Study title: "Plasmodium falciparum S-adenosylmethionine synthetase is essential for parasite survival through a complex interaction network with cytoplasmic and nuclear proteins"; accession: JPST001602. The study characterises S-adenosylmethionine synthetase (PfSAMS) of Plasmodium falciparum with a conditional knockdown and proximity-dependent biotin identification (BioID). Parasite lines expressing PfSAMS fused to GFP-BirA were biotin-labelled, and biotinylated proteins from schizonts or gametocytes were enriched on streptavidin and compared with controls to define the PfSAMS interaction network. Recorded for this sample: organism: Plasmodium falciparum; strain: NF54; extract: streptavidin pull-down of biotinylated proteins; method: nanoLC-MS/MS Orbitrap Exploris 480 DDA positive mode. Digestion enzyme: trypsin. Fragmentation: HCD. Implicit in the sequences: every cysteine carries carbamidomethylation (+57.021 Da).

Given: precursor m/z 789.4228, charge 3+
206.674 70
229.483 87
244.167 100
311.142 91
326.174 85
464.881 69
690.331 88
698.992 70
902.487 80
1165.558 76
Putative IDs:
* YFILSDSLPLDSLLVEDTTPK, 60%
* none of these, 40%
Assignments: 244.167 [y2] | 690.331 [y6] | 902.487 [y8] | 311.142 [b2]